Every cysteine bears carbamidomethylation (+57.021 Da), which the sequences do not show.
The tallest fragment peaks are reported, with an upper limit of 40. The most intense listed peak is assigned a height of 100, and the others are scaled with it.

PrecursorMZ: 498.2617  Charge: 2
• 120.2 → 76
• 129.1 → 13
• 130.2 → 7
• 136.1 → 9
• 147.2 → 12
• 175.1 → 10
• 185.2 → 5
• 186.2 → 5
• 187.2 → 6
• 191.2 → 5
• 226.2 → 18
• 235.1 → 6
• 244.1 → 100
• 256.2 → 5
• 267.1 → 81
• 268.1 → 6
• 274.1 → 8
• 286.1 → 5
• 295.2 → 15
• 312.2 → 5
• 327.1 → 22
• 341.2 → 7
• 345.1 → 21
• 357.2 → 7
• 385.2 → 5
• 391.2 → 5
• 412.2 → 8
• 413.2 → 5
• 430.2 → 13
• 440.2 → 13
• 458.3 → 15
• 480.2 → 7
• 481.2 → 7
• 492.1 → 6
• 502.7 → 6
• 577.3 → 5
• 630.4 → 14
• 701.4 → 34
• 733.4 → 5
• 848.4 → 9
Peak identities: 147.2: y1 +K; 244.1: y2 +P; 357.2: y3 +I; 458.3: y4 +T; 630.4: y6 +GD; 701.4: y7 +A; 848.4: y8 +F; 295.2: b2 +FF; 129.1: y1-H2O; 226.2: y2-H2O; 440.2: y4-H2O; 267.1: a2
Call: FFAGDTIPK
Chance of being right: 0.99
Other contenders: none
Modifications: none
Bond coverage: 7 of 8
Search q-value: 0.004
Protein: Filamin-B (FLNB, O75369)
Position in protein: 431-439

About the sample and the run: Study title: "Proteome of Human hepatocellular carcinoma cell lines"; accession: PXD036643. The sample derives from Homo sapiens. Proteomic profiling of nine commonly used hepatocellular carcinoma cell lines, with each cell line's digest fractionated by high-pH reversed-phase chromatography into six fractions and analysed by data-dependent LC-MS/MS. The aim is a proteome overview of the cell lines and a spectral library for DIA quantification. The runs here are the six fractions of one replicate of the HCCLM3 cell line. Experimental condition: run type: fraction series; strain: HCCLM3; material: cultured cells; health: hepatocellular carcinoma; medium: DMEM with 10% fetal bovine serum; extract: whole-cell lysate tryptic peptides, high-pH reversed-phase fractionated; fraction: 5. Proteins were digested with trypsin. The peptide ions were fragmented by HCD; the mass spectrometer was Q Exactive HF. Fragments were measured at unit resolution, so match them within 0.5 m/z.